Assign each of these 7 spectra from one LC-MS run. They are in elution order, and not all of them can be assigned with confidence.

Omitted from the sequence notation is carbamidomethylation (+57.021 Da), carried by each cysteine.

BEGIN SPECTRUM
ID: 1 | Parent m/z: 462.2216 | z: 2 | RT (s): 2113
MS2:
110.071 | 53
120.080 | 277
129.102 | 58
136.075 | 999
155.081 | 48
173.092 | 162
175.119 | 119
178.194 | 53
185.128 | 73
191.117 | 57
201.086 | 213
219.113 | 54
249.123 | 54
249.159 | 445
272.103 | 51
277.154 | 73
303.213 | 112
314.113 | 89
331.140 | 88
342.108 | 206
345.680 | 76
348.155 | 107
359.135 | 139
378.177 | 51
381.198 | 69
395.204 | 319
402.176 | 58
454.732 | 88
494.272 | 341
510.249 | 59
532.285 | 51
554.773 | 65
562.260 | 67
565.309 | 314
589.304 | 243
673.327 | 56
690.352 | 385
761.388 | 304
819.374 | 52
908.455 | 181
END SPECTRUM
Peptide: NN[-17.0265]FAVGYR, 0.30 / N[-17.0265]NFAVGYR, 0.30
The doubt is over which residue is modified.
Observed mass: 922.429 Da
Ion assignments (first sequence): {"120.08": "imm F", "136.08": "imm Y", "175.12": "y1", "191.12": "int. FA-CO", "219.11": "int. FA", "331.14": "a3", "342.11": "b3-NH3", "359.14": "b3", "378.18": "y3-NH3", "395.20": "y3", "494.27": "y4", "565.31": "y5"}

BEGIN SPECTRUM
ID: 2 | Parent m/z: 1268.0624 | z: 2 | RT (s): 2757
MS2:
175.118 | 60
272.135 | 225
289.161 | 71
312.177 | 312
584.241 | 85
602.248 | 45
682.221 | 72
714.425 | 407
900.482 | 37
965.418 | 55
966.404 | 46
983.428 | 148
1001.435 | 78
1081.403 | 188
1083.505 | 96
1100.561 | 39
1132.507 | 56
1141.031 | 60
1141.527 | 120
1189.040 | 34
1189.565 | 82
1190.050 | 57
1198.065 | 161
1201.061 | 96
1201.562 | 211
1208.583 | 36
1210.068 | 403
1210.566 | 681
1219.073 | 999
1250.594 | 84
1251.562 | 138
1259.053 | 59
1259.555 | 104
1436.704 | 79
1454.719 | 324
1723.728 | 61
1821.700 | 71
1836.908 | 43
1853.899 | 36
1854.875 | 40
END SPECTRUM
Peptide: RDS[+79.9663]AGDRAGDAPGEAEADGAGLQLR, 0.85
Chemical formula: C97H160N35O43P | Backbone bonds with an ion: 7 of 24 | Observed mass: 2534.110 Da
Ion assignments: {"175.12": "y1", "272.14": "b2", "584.24": "b6-H3PO4", "682.22": "b6", "714.43": "y7", "900.48": "y9", "983.43": "b10-H3PO4", "1081.40": "b10", "1083.51": "y23-H3PO4++", "1100.56": "y11", "1132.51": "y23++", "1141.03": "y24-H3PO4++", "1141.53": "y24-H3PO4++ iso1", "1219.07": "parent-H3PO4++", "1259.05": "parent-H2O++", "1259.56": "parent-NH3++", "1436.70": "y15-H2O", "1454.72": "y15", "1723.73": "b18-H3PO4", "1821.70": "b18", "1853.90": "y19"}

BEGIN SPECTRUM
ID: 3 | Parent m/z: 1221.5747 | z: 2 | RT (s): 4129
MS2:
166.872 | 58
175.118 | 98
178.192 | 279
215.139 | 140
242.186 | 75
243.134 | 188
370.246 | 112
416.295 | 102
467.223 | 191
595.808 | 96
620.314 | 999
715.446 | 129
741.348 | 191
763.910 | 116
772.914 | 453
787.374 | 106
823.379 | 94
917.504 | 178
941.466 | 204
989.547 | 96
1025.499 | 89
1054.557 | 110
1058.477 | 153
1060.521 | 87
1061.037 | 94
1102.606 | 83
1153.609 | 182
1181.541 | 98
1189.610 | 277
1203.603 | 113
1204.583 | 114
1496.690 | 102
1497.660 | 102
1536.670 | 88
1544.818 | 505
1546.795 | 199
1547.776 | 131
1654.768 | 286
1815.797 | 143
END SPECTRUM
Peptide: LKQQECPECDVLSLGTYSASR picked at isotope +1, 0.90
Chemical formula: C101H165N29O37S2 | Backbone bonds with an ion: 8 of 20 | Observed mass: 2441.135 Da (M+1 peak)
Ion assignments: {"175.12": "y1", "242.19": "b2", "370.25": "b3", "741.35": "y7", "787.37": "b6", "941.47": "y9", "1054.56": "y10", "1153.61": "y11", "1654.77": "y15"}

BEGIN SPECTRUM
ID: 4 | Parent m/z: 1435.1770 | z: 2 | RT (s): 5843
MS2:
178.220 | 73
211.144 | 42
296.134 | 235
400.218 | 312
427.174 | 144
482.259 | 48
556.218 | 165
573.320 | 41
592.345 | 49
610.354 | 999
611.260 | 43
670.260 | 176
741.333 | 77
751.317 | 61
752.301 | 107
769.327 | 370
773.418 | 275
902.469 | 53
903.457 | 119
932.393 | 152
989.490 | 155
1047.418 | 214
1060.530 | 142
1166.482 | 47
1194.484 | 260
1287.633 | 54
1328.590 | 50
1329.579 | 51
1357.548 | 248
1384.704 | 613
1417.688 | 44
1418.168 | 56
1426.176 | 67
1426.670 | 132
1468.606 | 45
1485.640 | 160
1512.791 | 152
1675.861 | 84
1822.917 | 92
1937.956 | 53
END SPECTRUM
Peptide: GTHMENVYDFYKPNLASEYPIVD[-18.0106]GK, 0.85
Chemical formula: C131H189N31O40S | Backbone bonds with an ion: 15 of 24 | Observed mass: 2868.339 Da
Ion assignments: {"211.14": "int. PI", "296.13": "b3", "400.22": "y4", "427.17": "b4", "556.22": "b5", "592.35": "y6-H2O", "610.35": "y6", "670.26": "b6", "741.33": "a7", "751.32": "b7-H2O", "752.30": "b7-NH3", "769.33": "b7", "773.42": "y7", "903.46": "y16-NH3++", "932.39": "b8", "989.49": "y9", "1047.42": "b9", "1060.53": "y10", "1194.48": "b10", "1357.55": "b11", "1384.70": "y13", "1426.18": "parent-H2O++", "1426.67": "parent-NH3++", "1468.61": "b12-NH3", "1485.64": "b12", "1512.79": "y14", "1675.86": "y15", "1822.92": "y16", "1937.96": "y17"}

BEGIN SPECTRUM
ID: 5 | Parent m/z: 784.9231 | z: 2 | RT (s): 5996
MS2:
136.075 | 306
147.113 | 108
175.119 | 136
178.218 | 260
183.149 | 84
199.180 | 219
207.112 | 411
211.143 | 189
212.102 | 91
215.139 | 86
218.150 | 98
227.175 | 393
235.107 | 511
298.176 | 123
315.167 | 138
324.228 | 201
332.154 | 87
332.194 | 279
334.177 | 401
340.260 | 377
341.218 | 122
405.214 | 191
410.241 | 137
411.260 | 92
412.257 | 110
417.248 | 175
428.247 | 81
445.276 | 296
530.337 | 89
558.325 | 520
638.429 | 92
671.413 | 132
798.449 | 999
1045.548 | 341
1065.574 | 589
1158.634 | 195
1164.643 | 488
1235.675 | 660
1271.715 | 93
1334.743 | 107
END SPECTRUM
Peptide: AYVAVD[-18.0106]GIPQGVLER, 0.85
Chemical formula: C71H113N19O21 | Backbone bonds with an ion: 7 of 14 | Observed mass: 1567.832 Da
Ion assignments: {"136.08": "imm Y", "175.12": "y1", "183.15": "int. IP-CO", "207.11": "a2", "211.14": "int. IP", "235.11": "b2", "334.18": "b3", "405.21": "b4", "417.25": "y3", "798.45": "y7", "1065.57": "y10", "1164.64": "y11", "1235.68": "y12", "1334.74": "y13"}

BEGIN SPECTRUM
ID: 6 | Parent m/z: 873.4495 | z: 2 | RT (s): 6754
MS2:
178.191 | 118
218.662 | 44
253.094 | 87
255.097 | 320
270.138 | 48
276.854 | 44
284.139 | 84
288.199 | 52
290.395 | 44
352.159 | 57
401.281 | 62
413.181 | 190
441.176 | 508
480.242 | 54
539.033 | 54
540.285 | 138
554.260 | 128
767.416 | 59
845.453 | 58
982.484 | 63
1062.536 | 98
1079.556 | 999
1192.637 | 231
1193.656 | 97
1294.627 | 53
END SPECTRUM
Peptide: [+27.9949]-EPWLLPSQHNDIIR, 0.90
Chemical formula: C79H120N22O23 | Backbone bonds with an ion: 7 of 13 | Observed mass: 1744.884 Da
Ion assignments: {"255.10": "b2", "284.14": "int. PW", "288.20": "y2", "401.28": "y3", "413.18": "a3", "441.18": "b3", "540.29": "y9++", "554.26": "b4", "767.42": "y6", "1062.54": "y9-NH3", "1079.56": "y9", "1192.64": "y10"}

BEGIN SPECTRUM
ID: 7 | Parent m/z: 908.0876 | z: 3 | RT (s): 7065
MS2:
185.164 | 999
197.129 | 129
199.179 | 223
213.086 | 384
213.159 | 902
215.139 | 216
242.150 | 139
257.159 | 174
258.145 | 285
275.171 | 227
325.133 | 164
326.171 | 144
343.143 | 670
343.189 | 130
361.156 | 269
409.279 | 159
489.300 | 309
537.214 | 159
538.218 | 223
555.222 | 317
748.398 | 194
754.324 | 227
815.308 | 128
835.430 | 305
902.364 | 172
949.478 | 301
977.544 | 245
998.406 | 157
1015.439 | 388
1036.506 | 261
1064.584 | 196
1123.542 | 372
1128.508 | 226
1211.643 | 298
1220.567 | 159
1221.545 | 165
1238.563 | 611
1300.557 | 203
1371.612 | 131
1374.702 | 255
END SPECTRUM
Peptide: LLED[-18.0106]GEDFNLGDALDSSNSMQTIQK, 0.40 / LLEDGED[-18.0106]FNLGDALDSSNSMQTIQK, 0.40 / LLE[-18.0106]DGEDFNLGDALDSSNSMQTIQK, 0.05 / LLEDGE[-18.0106]DFNLGDALDSSNSMQTIQK, 0.05
The doubt is over which residue is modified.
Observed mass: 2721.241 Da
Ion assignments (first sequence): {"197.13": "int. TI-H2O", "199.18": "a2", "215.14": "int. TI", "242.15": "int. IQ", "257.16": "y2-H2O", "258.15": "y2-NH3", "275.17": "y2", "489.30": "y4", "748.40": "y6", "754.32": "b7", "835.43": "y7", "949.48": "y8", "998.41": "b9-NH3", "1015.44": "b9", "1036.51": "y9", "1123.54": "y10", "1128.51": "b10", "1220.57": "y11-H2O", "1221.55": "y11-NH3", "1238.56": "y11", "1300.56": "b12", "1371.61": "b13"}

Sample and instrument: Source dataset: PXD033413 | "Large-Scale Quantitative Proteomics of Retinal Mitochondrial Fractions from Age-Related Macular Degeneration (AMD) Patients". Sample: Homo sapiens. Recorded for this sample: material: retinal pigment epithelium, organelle-enriched fraction; clinical group: early AMD (Minnesota Grading System stage 2). For digestion, trypsin was used. Instrument for these spectra: Orbitrap Fusion Lumos.